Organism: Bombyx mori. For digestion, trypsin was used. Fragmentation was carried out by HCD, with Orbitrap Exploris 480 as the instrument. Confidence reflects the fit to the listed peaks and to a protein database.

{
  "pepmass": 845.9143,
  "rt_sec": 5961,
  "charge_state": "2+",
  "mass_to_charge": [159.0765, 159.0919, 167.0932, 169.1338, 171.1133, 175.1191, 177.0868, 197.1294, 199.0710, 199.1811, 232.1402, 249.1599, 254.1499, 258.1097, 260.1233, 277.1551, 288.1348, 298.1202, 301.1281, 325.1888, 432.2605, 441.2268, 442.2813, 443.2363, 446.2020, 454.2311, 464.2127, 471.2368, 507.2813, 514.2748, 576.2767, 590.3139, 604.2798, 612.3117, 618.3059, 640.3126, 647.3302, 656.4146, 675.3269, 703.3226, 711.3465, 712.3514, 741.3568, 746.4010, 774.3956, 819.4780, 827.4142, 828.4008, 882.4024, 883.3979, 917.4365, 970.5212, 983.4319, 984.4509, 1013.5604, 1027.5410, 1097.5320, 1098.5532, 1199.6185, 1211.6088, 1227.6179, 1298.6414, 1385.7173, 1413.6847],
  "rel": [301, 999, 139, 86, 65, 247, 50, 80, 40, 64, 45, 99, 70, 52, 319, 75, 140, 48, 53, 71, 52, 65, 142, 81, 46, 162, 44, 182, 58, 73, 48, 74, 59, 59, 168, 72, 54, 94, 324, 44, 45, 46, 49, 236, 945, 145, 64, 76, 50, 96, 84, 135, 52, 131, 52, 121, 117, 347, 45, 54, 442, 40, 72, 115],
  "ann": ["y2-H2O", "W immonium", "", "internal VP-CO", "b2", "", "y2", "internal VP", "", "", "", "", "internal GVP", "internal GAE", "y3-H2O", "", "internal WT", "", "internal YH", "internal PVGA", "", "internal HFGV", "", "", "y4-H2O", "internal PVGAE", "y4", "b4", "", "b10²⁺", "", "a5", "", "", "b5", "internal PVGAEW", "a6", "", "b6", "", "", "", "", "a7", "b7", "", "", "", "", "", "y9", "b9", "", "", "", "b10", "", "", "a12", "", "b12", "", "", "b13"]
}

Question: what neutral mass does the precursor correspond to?
1689.814 Da, obtained as 2 × (m/z − 1.00728).

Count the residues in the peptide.
16 residues long.

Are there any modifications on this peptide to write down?
No reportable modification.

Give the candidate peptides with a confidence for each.
VAYHFGVPVGAEWTGT
Confidence: secure, 99%

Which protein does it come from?
Vitellogenin (VG, Q27309), residues 226 to 241; it is shared, with other genes numbering 1.

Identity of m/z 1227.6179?
m/z 1227.6179 represents b12, namely the first 12 residues (VAYHFGVPVGAE), charge 1+.

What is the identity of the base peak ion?
At m/z 159.0919: W immonium, corresponding to the immonium ion of tryptophan.

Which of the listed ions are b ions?
b2, b4, b5, b6, b7, b9, b10, b12 and b13.